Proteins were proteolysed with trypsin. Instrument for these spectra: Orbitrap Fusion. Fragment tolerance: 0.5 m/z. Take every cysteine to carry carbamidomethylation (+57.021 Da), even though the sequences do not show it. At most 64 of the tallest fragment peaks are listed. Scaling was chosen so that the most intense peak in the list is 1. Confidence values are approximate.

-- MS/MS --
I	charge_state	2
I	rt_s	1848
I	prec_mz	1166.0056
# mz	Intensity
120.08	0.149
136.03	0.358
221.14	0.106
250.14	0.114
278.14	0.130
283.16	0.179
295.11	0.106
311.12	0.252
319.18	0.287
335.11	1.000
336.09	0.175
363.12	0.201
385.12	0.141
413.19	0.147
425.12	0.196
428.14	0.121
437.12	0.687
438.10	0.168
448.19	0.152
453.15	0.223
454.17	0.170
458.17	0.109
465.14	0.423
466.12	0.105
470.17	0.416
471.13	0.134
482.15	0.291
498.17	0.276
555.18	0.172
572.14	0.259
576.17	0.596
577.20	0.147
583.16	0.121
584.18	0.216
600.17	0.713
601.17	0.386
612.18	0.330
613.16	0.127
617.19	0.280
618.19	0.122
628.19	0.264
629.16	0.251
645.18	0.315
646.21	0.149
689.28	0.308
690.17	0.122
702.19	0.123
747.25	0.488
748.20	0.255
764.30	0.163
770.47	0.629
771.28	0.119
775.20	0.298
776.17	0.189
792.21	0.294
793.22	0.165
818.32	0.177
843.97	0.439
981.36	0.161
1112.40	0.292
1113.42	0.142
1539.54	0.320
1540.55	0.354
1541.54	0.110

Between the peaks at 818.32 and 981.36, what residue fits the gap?
Difference 163.04, in line with tyrosine (Y) (residue mass 163.06).

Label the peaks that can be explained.
319.18 y3 | 448.19 y4 | 576.17 y6 | 689.28 y7 | 818.32 y8 | 981.36 y9 | 1112.40 y10 | 1539.54 y15 | 770.47 y15++ | 843.97 y16++ | 221.14 b2 | 335.11 b3 | 498.17 b4 | 645.18 b5 | 792.21 b6 | 628.19 b5-NH3 | 775.20 b6-NH3 | 470.17 a4 | 617.19 a5 | 764.30 a6 | 120.08 immonium F | 577.20 y6 isotope | 646.21 b5 isotope | 690.17 y7 isotope | 776.17 b6-NH3 isotope | 793.22 b6 isotope | 1113.42 y10 isotope | 1540.55 y15 isotope

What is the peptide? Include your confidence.
YGNYFFPGTGDMYEIGAESGR (99%)

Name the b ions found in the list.
b2, b3, b4, b5 and b6.

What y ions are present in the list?
y3, y4, y6, y7, y8, y9, y10, y15 and y16.

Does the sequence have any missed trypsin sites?
Count: 0.

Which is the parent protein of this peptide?
Histone deacetylase (HDAC3, Q9VNC2, Drosophila melanogaster), residues 200 to 220.